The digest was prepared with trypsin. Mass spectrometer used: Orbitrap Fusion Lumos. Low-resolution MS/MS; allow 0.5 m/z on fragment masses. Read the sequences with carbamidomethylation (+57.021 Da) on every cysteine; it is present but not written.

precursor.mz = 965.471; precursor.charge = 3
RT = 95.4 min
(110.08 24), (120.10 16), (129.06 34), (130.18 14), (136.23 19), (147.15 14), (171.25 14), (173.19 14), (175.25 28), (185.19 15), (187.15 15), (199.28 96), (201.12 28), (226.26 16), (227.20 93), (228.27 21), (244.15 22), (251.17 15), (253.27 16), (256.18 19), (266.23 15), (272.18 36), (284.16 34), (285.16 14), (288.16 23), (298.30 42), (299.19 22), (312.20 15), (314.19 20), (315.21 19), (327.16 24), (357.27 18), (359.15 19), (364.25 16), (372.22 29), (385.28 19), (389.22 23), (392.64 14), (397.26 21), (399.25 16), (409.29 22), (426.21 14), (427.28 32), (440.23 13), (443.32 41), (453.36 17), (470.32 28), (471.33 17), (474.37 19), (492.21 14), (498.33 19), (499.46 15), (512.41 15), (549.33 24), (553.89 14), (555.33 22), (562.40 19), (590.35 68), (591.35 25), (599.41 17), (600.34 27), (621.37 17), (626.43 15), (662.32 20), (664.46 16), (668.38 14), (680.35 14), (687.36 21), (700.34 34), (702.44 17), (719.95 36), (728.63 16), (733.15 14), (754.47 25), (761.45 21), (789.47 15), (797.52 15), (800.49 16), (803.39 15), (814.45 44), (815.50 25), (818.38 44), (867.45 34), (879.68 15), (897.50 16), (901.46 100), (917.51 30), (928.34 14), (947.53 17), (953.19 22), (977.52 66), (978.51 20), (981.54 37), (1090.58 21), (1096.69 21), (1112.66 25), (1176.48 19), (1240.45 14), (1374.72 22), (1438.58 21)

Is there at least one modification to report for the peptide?
Yes. Present: oxidation on M25.

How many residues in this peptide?
Residue count: 27.

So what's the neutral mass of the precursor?
Multiplying (m/z − 1.00728) by 3 gives a neutral mass of 2893.391 Da.

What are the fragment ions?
{"y1": 175.25, "y2": 288.16, "y4": 549.33, "y6": 761.45, "y7": 818.38, "y8": 981.54, "y13 2+": 719.95, "b3": 372.22, "b4": 443.32, "b5": 590.35, "b6": 687.36, "b8": 897.50, "b11 2+": 600.34, "b13 2+": 664.46, "y7-H2O": 800.49, "a5": 562.40, "y9 or b10": 1112.66, "imm. H": 110.08, "imm. F": 120.10, "imm. Y": 136.23, "b5 M+1": 591.35}

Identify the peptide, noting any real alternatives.
AYHAFPPLTNSAGEPTGAMYGVLNM[Oxidation]LR, firm

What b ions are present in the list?
b3, b4, b5, b6, b8, b11 and b13.